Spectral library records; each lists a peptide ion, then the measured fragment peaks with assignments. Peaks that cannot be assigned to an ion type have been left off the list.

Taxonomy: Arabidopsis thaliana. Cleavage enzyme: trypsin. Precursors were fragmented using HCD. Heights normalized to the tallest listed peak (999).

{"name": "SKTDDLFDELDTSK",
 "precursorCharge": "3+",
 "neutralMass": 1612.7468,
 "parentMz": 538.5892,
 "mzs": [147.112, 216.134, 234.145, 332.109, 335.193, 432.209, 450.220, 547.237, 563.304, 642.309, 660.322, 692.346, 789.362],
 "intensities": [507, 643, 499, 464, 810, 677, 732, 964, 932, 438, 999, 607, 301],
 "assignment": ["y1", "b2", "y2", "int(TDD)", "y3", "b4", "y4", "b5", "y5", "b6-H2O", "b6", "y6", "y7-H2O"]}
Match confidence: almost certain

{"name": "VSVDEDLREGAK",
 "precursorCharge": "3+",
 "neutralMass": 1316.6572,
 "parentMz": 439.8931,
 "mzs": [129.102, 130.086, 147.112, 159.112, 187.107, 275.171, 337.203, 673.398, 788.424, 917.466, 1032.490],
 "intensities": [634, 344, 440, 999, 237, 107, 129, 447, 179, 198, 592],
 "assignment": ["y1-H2O", "y1-NH3", "y1", "a2", "b2", "y3", "y6(2+)", "y6", "y7", "y8", "y9"]}
Match confidence: almost certain

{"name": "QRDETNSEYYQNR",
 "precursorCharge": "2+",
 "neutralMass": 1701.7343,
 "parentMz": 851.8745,
 "mzs": [175.119, 268.139, 272.135, 285.167, 289.162, 382.187, 383.169, 400.193, 417.215, 529.233, 743.344, 842.868, 843.367, 872.394, 959.421, 960.401, 1073.470, 1123.470, 1174.515, 1286.526, 1303.543, 1418.565],
 "intensities": [122, 59, 52, 91, 62, 42, 57, 131, 48, 60, 197, 609, 999, 60, 113, 243, 107, 116, 132, 83, 111, 142],
 "assignment": ["y1", "b2-NH3", "y2-NH3", "b2", "y2", "b3-H2O", "b3-NH3", "b3", "y3", "b4", "y5", "prec-H2O(2+)", "prec-NH3(2+)", "y6", "y7", "b8", "y8", "b9", "y9", "b10", "y10", "y11"]}
Match confidence: almost certain

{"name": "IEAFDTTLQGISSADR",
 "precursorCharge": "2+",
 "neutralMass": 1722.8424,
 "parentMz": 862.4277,
 "mzs": [175.119, 215.138, 219.113, 243.134, 314.171, 334.141, 535.251, 705.352, 816.391, 833.409, 946.496, 1047.541, 1148.591, 1246.595, 1263.611, 1410.682, 1481.731],
 "intensities": [480, 388, 99, 999, 308, 160, 351, 801, 209, 520, 703, 556, 571, 159, 715, 423, 294],
 "assignment": ["y1", "a2", "int(AF)", "b2", "b3", "int(AFD)", "y5", "y7", "y8-NH3", "y8", "y9", "y10", "y11", "y12-NH3", "y12", "y13", "y14"]}
Match confidence: almost certain